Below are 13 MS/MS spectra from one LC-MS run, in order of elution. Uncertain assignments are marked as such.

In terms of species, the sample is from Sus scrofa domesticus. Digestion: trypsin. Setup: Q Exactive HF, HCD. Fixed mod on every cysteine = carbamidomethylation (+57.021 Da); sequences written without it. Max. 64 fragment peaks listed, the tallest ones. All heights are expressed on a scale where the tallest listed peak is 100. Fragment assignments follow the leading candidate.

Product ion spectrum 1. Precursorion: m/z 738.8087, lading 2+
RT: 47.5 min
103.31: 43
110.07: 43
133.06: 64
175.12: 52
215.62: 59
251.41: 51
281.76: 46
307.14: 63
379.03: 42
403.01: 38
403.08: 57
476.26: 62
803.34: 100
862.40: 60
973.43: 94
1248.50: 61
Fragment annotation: 110.07 is immonium H, 307.14 is y2, 803.34 is y6, 973.43 is y8, 1248.50 is y10
Candidates, best first:
  LDDCGLTEEHCK [high, 90%]
Calculated mass: 1475.6021 Da; Precursor neutral mass: 1475.603 Da; Residues whose order the peaks leave open: L1-D2, D3-C4, G5-L6, T7-H10, C11-K12

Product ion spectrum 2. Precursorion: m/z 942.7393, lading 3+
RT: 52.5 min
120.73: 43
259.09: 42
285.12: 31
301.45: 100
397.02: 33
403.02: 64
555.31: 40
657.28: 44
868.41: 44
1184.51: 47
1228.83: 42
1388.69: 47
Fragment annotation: 555.31 is b5, 657.28 is b11^2, 868.41 is y7, 1184.51 is b10
Candidates, best first:
  RAAQQQEDQEEEEEEEDEQALHR [low, 60%]
  something unlisted [low, 40%]
Precursor neutral mass: 2825.196 Da

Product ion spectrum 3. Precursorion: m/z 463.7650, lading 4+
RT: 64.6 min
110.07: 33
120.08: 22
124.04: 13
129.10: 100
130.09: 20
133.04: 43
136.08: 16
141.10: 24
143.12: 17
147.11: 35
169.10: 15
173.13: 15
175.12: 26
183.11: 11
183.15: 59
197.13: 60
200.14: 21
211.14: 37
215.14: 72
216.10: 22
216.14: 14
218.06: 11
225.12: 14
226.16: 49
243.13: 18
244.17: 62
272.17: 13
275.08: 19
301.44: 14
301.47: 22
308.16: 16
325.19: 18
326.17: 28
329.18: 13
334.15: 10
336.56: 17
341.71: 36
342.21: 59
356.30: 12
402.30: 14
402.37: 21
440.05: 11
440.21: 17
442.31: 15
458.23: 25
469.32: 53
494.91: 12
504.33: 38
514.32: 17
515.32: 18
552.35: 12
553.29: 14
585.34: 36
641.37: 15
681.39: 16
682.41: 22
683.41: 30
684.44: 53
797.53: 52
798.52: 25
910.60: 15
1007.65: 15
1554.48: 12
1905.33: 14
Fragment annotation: 129.10 is y1-H2O, 130.09 is y1-NH3, 133.04 is immonium C(cam), 147.11 is y1, 215.14 is a2, 225.12 is b2-H2O, 226.16 is y2-H2O, 243.13 is b2, 244.17 is y2, 325.19 is internal-NPI, 326.17 is b3-H2O, 329.18 is internal-LTN, 336.56 is y9^3, 440.21 is b4-H2O, 458.23 is b4, 469.32 is y4, 504.33 is y9^2, 552.35 is y10-H2O^2, 553.29 is b5-H2O, 641.37 is y11^2, 684.44 is y6, 797.53 is y7, 910.60 is y8, 1007.65 is y9
Candidates, best first:
  ELTNICNPIISKPKPK [very high, 99%]
Calculated mass: 1851.0288 Da; Precursor neutral mass: 1851.031 Da; Residues whose order the peaks leave open: E1-L2, T3-N4, C6-N7, S11-K12, P13-K14

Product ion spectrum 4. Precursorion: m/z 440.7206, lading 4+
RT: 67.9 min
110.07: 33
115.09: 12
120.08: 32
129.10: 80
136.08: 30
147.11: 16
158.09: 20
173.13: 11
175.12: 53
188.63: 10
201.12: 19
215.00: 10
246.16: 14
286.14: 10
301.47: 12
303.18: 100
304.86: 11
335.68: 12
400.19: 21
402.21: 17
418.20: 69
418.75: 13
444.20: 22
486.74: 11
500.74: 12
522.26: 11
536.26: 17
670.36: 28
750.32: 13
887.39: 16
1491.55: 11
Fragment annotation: 110.07 is immonium H, 136.08 is immonium Y, 158.09 is y1-NH3, 173.13 is internal-SL-CO, 175.12 is y1, 201.12 is internal-SL, 246.16 is y2, 303.18 is y3, 400.19 is y4-H2O, 418.20 is y4, 444.20 is b7^2, 500.74 is b8^2, 536.26 is b9^2, 887.39 is b7
Candidates, best first:
  AKEEYEHLAASLDGAR [high, 90%]
Calculated mass: 1758.8537 Da; Precursor neutral mass: 1758.853 Da; Residues whose order the peaks leave open: A1-H7, A10-L12

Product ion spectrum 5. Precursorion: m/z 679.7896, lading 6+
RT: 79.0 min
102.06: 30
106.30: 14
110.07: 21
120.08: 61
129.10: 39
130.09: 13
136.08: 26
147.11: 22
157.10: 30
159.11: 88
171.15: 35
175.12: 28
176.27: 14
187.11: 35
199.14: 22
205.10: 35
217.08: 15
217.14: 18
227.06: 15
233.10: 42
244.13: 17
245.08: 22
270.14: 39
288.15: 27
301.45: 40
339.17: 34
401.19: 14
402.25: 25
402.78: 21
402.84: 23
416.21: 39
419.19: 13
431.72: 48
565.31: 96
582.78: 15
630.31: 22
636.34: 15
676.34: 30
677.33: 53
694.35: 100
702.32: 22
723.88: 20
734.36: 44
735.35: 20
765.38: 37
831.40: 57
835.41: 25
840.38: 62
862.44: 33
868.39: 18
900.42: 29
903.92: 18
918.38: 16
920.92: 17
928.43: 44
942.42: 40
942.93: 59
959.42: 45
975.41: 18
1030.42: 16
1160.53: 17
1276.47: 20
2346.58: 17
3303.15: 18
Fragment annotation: 102.06 is immonium E, 110.07 is immonium H, 136.08 is immonium Y, 159.11 is a2, 175.12 is y1, 187.11 is b2, 270.14 is b3-H2O, 288.15 is b3, 339.17 is y5-NH3^2, 401.19 is b4-H2O, 402.25 is y3, 431.72 is y7^2, 565.31 is y4, 676.34 is y5-H2O, 677.33 is y5-NH3, 694.35 is y5, 765.38 is y6, 862.44 is y7
Candidates, best first:
  SVTMIEDDEDEDGDDLLHHHHGSHGSSSGDPAEYNLR [low, 60%]
  something unlisted [low, 40%]
Precursor neutral mass: 4072.694 Da

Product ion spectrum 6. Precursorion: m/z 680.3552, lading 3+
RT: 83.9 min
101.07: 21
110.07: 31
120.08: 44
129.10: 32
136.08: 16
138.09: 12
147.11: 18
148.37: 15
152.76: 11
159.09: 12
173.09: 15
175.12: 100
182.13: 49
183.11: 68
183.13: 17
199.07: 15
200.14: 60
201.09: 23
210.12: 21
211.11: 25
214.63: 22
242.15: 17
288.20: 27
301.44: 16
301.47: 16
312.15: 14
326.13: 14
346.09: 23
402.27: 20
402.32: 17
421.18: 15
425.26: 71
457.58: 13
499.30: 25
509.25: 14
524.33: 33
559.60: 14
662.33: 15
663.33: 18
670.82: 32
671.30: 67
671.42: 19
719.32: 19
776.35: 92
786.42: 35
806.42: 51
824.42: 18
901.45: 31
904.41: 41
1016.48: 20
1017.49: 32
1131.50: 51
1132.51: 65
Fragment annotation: 101.07 is immonium Q, 175.12 is y1, 509.25 is y9^2, 776.35 is y7, 806.42 is b9-H2O, 824.42 is b9, 904.41 is y8, 1017.49 is y9
Candidates, best first:
  NPAVQAGSVVVLQGGEETQR [high, 90%]
Calculated mass: 2038.0443 Da; Precursor neutral mass: 2038.044 Da; Residues whose order the peaks leave open: N1-V9, G14-Q19

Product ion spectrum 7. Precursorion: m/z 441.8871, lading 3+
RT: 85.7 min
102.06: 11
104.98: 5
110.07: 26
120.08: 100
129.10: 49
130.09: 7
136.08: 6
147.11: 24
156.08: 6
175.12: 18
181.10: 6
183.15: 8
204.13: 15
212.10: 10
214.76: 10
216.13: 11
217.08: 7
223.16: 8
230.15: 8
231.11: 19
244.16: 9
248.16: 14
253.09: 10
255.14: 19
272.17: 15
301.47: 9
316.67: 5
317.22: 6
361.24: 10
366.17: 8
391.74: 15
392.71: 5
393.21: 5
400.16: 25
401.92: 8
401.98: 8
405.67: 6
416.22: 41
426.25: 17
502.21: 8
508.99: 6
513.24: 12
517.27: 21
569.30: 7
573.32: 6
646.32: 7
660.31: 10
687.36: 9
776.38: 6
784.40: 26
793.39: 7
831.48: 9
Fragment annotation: 110.07 is immonium H, 120.08 is immonium F, 175.12 is y1, 253.09 is internal-DH, 255.14 is y2-NH3, 272.17 is y2, 366.17 is internal-DHI, 400.16 is b3, 416.22 is y4, 513.24 is b4, 517.27 is y5, 646.32 is y6-H2O, 660.31 is b5, 793.39 is y7-H2O
Candidates, best first:
  FDHIFFTGSPR [very high, 99%]
Calculated mass: 1322.6408 Da; Precursor neutral mass: 1322.639 Da; Residues whose order the peaks leave open: F1-H3, G8-S9

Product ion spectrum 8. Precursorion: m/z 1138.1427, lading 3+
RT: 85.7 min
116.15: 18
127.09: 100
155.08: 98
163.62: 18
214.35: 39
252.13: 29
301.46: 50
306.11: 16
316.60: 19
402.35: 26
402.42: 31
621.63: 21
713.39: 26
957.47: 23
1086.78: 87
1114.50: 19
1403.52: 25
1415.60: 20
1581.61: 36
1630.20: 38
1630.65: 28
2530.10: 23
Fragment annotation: 127.09 is a2, 155.08 is b2, 252.13 is b3, 713.39 is y7, 957.47 is y9, 1086.78 is y28^3, 2530.10 is y22-H2O
Candidates, best first:
  GPPPEEEEEEEEEEEEEEATKEDAEAPGIR [low, 60%]
  something unlisted [low, 40%]
Precursor neutral mass: 3411.406 Da

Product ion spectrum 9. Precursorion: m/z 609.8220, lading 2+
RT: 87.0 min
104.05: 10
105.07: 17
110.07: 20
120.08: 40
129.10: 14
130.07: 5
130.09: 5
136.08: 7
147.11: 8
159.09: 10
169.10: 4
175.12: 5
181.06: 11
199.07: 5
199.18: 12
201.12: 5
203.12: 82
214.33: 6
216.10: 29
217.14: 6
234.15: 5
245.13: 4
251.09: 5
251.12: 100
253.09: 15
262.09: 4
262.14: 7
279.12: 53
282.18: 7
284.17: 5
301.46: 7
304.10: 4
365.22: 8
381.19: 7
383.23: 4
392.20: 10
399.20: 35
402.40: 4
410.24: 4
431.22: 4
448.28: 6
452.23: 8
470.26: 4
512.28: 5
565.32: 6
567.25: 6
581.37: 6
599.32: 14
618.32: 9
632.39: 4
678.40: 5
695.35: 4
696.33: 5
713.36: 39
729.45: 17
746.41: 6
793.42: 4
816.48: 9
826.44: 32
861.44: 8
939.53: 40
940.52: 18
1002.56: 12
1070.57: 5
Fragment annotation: 129.10 is y1-H2O, 130.09 is y1-NH3, 147.11 is y1, 159.09 is immonium W, 199.07 is b2-H2O, 234.15 is y2, 448.28 is y4, 729.45 is y7, 816.48 is y8, 1002.56 is y9
Candidates, best first:
  SEWSPALTISK [high, 90%]
Calculated mass: 1217.6292 Da; Source protein: UBC core domain-containing protein (A0A8D1QH42); Precursor neutral mass: 1217.629 Da; Residues whose order the peaks leave open: S1-E2, P5-L7, T8-I9

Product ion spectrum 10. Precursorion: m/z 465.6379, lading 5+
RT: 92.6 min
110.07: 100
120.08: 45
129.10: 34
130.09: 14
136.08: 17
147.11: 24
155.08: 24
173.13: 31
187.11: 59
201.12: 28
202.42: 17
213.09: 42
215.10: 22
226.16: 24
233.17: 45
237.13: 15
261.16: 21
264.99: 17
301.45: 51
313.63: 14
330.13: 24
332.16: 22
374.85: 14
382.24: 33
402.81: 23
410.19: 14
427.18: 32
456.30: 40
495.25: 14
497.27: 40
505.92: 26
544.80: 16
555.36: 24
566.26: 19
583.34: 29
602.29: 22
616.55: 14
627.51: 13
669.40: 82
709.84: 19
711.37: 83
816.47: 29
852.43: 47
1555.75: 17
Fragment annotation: 110.07 is immonium H, 129.10 is y1-H2O, 130.09 is y1-NH3, 147.11 is y1, 155.08 is b2, 330.13 is internal-DVD, 382.24 is b4, 427.18 is internal-DVPD, 495.25 is y8^2, 497.27 is b5, 583.34 is y4, 602.29 is y10^2, 711.37 is b7, 852.43 is y7
Candidates, best first:
  GPKVDVDVPDVDVHGPDWHLK [high, 90%]
Calculated mass: 2323.1597 Da; Precursor neutral mass: 2323.153 Da; Residues whose order the peaks leave open: G1-P2, K3-V4, V6-D7, V8-V11, D12-V13, G15-D17, W18-L20

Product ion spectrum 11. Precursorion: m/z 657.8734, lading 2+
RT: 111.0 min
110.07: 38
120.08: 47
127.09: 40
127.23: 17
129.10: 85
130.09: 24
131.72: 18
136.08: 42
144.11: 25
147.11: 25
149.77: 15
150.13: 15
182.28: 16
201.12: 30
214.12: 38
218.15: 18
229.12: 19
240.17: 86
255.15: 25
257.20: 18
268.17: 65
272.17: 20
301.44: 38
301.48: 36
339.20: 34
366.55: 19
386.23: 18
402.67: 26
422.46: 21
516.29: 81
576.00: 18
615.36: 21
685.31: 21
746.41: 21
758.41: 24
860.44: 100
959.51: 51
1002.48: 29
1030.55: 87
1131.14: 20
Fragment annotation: 120.08 is immonium F, 255.15 is y2-NH3, 272.17 is y2, 516.29 is y4, 615.36 is y5, 746.41 is y6, 860.44 is y7, 959.51 is y8, 1030.55 is y9
Candidates, best first:
  KRAVNMVPFPR [very high, 99%]
Calculated mass: 1313.7390 Da; Precursor neutral mass: 1313.732 Da; Residues whose order the peaks leave open: K1-R2, P8-F9, P10-R11

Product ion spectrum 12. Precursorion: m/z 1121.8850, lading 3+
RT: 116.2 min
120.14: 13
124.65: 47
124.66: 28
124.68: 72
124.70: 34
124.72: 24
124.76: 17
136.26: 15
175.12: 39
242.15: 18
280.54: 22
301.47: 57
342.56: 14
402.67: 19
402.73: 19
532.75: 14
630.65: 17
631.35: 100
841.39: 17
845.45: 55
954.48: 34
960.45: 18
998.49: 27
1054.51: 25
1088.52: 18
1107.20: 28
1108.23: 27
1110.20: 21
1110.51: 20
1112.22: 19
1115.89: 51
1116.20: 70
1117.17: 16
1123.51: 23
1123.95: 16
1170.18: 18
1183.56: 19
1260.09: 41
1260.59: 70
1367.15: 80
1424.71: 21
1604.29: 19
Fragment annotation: 175.12 is y1, 242.15 is b2, 631.35 is y6, 845.45 is y8, 954.48 is y17^2, 998.49 is y26^3, 1054.51 is y19^2, 1088.52 is y10, 1110.51 is y20-NH3^2, 1115.89 is parent-H2O^3, 1116.20 is parent-NH3^3, 1183.56 is y21^2, 1260.09 is b21^2, 1260.59 is b21^2+i, 1367.15 is b23^2
Candidates, best first:
  LQEETLQREEAESTLQSFRQDVDNASLAR [high, 90%]
Calculated mass: 3362.6339 Da; Precursor neutral mass: 3362.633 Da; Residues whose order the peaks leave open: L1-Q2, E4-R8, A11-E12, S13-R19, Q20-D21, V22-D23, N24-A28

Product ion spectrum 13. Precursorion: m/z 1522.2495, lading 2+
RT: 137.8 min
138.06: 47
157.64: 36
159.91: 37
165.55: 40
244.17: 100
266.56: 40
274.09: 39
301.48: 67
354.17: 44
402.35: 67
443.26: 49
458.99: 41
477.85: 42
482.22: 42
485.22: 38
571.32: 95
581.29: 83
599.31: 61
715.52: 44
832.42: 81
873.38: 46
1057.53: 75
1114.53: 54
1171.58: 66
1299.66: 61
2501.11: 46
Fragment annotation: 244.17 is y2, 354.17 is b3-H2O, 443.26 is y4, 482.22 is b4-H2O, 485.22 is internal-CNPI, 571.32 is y6, 581.29 is b5-H2O, 599.31 is b5, 832.42 is y9, 873.38 is b7, 1057.53 is y12, 1171.58 is y14, 1299.66 is y16
Candidates, best first:
  ELEQVCNPIISGLYQGAGGPGAGGFGAQAPK [high, 90%]
Calculated mass: 3042.4869 Da; Precursor neutral mass: 3042.484 Da; Residues whose order the peaks leave open: E1-V5, C6-N7, P8-Q15, G16-A17, P20-A22, G23-F25, G26-A27, Q28-A29, P30-K31